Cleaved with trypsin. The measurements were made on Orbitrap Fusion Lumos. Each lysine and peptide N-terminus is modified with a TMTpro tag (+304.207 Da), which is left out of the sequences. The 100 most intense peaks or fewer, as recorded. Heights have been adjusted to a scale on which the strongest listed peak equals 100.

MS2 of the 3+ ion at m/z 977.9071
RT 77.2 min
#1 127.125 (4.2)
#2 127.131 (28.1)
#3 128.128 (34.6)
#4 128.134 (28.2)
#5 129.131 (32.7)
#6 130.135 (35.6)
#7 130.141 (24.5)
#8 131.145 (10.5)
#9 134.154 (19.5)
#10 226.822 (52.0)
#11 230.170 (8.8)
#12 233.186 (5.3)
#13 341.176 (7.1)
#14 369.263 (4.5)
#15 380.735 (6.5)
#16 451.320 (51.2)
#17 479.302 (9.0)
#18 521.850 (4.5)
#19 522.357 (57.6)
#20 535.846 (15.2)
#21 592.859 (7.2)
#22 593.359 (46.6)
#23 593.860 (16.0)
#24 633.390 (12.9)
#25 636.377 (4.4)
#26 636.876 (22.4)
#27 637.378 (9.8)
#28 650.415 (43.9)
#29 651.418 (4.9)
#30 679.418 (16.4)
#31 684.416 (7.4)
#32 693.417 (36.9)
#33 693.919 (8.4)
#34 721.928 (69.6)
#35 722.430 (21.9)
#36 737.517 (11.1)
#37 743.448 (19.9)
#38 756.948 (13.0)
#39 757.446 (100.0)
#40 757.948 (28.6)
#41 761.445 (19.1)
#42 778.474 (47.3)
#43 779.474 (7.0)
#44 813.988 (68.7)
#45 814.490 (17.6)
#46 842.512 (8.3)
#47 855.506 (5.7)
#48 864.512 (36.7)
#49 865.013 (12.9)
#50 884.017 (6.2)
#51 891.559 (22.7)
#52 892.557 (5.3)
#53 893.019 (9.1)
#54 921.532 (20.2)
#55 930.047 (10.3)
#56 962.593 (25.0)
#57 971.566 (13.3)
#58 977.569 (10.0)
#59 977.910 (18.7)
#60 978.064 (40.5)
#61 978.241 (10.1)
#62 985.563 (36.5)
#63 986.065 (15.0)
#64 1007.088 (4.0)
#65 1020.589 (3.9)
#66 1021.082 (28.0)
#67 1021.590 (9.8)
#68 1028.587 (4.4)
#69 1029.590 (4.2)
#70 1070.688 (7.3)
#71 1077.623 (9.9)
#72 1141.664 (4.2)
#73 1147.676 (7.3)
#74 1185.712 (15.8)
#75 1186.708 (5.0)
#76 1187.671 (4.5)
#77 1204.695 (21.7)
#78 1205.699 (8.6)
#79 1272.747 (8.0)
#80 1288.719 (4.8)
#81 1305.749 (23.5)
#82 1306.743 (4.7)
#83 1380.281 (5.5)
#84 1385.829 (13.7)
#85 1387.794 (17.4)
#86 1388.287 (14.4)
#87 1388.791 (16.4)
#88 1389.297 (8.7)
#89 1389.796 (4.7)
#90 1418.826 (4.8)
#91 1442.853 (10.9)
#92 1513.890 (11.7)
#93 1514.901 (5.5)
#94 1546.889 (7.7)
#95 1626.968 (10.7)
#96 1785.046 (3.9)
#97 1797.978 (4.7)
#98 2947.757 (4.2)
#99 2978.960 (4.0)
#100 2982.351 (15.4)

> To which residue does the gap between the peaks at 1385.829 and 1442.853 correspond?
Between the peaks lies a gap of 57.024, matching glycine (G), for which the residue mass is 57.021.

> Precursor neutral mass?
Taking the proton mass 1.00728 off the m/z and then multiplying by 3 gives 2930.699 Da.

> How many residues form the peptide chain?
Peptide length = 20 residues.

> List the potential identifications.
1. KGYIN[Deamidated]SLGALTGGQALQQAK [99%]

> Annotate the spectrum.
127.125,reporter ion
127.131,reporter ion
128.128,reporter ion
128.134,reporter ion
129.131,reporter ion
130.135,reporter ion
130.141,reporter ion
131.145,reporter ion
134.154,reporter ion
369.263,b1^2+
451.320,y1
479.302,b3^2+
522.357,y2
535.846,b4^2+
593.359,b5^2+
593.860,b5^2+ M+1
633.390,y3-NH3
636.876,b6^2+
637.378,b6^2+ M+1
650.415,y3
651.418,y3 M+1
684.416,b7-H2O^2+
693.417,b7^2+
693.919,b7^2+ M+1
721.928,b8^2+
722.430,b8^2+ M+1
737.517,b1
757.446,b9^2+
757.948,b9^2+ M+1
761.445,y4-NH3
778.474,y4
779.474,y4 M+1
813.988,b10^2+
814.490,b10^2+ M+1
855.506,b11-H2O^2+
864.512,b11^2+
865.013,b11^2+ M+1
884.017,b12-H2O^2+
891.559,y5
892.557,y5 M+1
893.019,b12^2+
921.532,b13^2+
962.593,y6
977.910,p^3+
978.241,p^3+ M+1
985.563,b14^2+
986.065,b14^2+ M+1
1021.082,b15^2+
1021.590,b15^2+ M+1
1070.688,b4
1077.623,b16^2+
1147.676,y8
1185.712,b5
1186.708,b5 M+1
1187.671,y9-NH3
1204.695,y9
1205.699,y9 M+1
1272.747,b6
1288.719,y10-NH3
1305.749,y10
1306.743,y10 M+1
1385.829,b7
1418.826,y11
1442.853,b8
1513.890,b9
1514.901,b9 M+1
1546.889,y13
1626.968,b10
1785.046,b12